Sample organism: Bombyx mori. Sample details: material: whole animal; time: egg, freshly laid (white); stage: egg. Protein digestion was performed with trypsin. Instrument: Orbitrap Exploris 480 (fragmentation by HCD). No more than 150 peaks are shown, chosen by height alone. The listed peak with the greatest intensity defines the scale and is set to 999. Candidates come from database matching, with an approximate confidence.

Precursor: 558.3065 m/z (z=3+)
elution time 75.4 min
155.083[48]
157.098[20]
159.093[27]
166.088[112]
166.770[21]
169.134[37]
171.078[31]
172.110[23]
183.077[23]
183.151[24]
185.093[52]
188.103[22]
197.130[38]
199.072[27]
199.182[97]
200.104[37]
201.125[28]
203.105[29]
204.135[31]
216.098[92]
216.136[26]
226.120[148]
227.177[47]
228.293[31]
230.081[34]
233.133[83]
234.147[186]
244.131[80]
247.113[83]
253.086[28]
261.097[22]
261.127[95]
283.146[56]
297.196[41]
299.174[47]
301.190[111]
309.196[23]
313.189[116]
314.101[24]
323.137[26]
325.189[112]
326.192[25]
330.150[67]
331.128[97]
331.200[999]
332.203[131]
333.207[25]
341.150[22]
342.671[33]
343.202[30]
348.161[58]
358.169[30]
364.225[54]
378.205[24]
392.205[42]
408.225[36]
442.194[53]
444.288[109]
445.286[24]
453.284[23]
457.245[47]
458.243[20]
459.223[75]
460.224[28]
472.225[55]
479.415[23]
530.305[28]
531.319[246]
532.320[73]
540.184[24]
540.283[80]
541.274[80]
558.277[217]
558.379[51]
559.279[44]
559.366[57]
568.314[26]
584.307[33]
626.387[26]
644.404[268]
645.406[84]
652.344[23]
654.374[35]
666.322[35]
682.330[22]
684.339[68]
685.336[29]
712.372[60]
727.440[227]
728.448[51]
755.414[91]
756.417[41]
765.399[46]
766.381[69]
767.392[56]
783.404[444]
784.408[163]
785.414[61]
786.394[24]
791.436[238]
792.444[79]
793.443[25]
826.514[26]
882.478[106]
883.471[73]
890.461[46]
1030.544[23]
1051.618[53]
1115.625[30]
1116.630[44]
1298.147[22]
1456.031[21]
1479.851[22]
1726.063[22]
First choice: TNDKVPGAVM(+15.99)LSLPSK
Confidence: near certain, 99%
Modifications: oxidation on M10
Formula: C72H125N19O24S
Calculated mass: 1671.8866 Da
Precursor error: +6.6 ppm
Intensity explained: 72%
Backbone bonds with an ion: 12 of 15
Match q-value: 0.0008
Neutral mass: 1671.898 Da
Order not shown by the fragments: T1-N2, P6-G7, S15-K16
Assignments: internal-PG at 155.083; y3-H2O^2 at 157.098; internal-VP-CO at 169.134; internal-PS at 185.093; a2 at 188.103; internal-VP at 197.130; b2-NH3 at 199.072; internal-LS at 201.125; b2 at 216.098; y2-H2O at 216.136; internal-PGA at 226.120; internal-ND at 230.081; internal-M(+15.99)L-CO at 233.133; y2 at 234.147; internal-DK at 244.131; internal-VM(+15.99) at 247.113; internal-M(+15.99)L at 261.127; y3-H2O at 313.189; b3-NH3 at 314.101; internal-VPGA at 325.189; internal-VPGA M+1 at 326.192; internal-M(+15.99)LS-H2O at 330.150; b3 at 331.128; y3 at 331.200; y3 M+1 at 332.203; y3 M+2 at 333.207; internal-DKV at 343.202; internal-M(+15.99)LS at 348.161; b8^2 at 392.205; b4-NH3 at 442.194; y4 at 444.288; internal-NDKV at 457.245; b4 at 459.223; b4 M+1 at 460.224; internal-PGAVM(+15.99) at 472.225; y5 at 531.319; y5 M+1 at 532.320; b5-H2O at 540.283; b5-NH3 at 541.274; y6-H2O at 626.387; y6 at 644.404; y6 M+1 at 645.406; b7 at 712.372; y7-CH4SO at 727.440; y7-CH4SO M+1 at 728.448; a8 at 755.414; a8 M+1 at 756.417; b8-H2O at 765.399; b8-NH3 at 766.381; b8 at 783.404; b8 M+1 at 784.408; b8 M+2 at 785.414; y7 at 791.436; y7 M+1 at 792.444; y7 M+2 at 793.443; y8-CH4SO at 826.514; b9 at 882.478; y11-CH4SO at 1051.618; y11 at 1115.625